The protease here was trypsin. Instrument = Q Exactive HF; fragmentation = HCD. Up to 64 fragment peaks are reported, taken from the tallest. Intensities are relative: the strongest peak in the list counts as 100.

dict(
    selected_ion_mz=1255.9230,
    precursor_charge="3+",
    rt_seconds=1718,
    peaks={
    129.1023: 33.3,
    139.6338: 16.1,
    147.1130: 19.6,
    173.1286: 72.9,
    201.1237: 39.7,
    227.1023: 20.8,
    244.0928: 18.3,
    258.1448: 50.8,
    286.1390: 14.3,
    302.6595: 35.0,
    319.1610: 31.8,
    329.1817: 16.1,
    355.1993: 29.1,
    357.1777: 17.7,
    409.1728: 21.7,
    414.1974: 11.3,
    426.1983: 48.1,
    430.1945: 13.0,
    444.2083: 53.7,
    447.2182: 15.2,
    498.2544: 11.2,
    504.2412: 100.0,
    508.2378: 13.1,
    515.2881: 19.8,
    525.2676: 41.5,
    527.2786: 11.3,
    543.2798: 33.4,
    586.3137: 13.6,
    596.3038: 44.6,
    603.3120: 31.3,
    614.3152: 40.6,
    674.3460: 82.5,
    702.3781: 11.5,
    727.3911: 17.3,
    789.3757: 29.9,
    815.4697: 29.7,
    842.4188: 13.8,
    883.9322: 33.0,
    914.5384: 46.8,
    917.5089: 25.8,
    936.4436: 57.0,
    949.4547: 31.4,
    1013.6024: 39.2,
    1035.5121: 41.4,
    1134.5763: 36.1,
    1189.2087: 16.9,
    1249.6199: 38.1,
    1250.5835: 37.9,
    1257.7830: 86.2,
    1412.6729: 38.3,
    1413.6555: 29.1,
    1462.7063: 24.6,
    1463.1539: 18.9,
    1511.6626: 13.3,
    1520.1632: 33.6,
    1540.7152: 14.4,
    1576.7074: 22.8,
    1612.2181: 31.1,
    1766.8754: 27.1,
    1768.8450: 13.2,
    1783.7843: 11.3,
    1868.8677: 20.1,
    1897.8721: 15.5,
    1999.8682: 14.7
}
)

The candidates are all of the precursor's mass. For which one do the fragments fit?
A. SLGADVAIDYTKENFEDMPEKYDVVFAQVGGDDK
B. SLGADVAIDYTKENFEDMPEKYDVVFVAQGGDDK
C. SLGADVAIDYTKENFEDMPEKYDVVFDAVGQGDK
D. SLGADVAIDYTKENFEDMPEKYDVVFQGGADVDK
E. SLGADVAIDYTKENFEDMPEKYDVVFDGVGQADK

SLGADVAIDYTKENFEDMPEKYDVVFDAVGQGDK, choice C. Matches (b and y ions) = 24 for A, 24 for B, 29 for C, 24 for D and 25 for E.

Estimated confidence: firm, 99%
Peak identities:
  147.1130 y1+
  319.1610 y3+
  447.2182 y4+
  504.2412 y5+
  603.3120 y6+
  674.3460 y7+
  789.3757 y8+
  936.4436 y9+
  1035.5121 y10+
  1134.5763 y11+
  1249.6199 y12+
  1412.6729 y13+
  1766.8754 y16+
  883.9322 y16++
  1897.8721 y17+
  949.4547 y17++
  1520.1632 y26++
  1576.7074 y27++
  1612.2181 y28++
  1189.2087 y32+++
  201.1237 b2+
  258.1448 b3+
  329.1817 b4+
  444.2083 b5+
  543.2798 b6+
  614.3152 b7+
  727.3911 b8+
  842.4188 b9+
  1868.8677 b17+
  1999.8682 b18+
  129.1023 y1-H2O+
  430.1945 y4-NH3+
  1511.6626 y26-NH3++
  426.1983 b5-H2O+
  525.2676 b6-H2O+
  596.3038 b7-H2O+
  1250.5835 b22-NH3++
  173.1286 a2+
  227.1023 int PE
  244.0928 int EN
  286.1390 int ADV
  355.1993 int PEK
  357.1777 int LGAD
  508.2378 int DYTK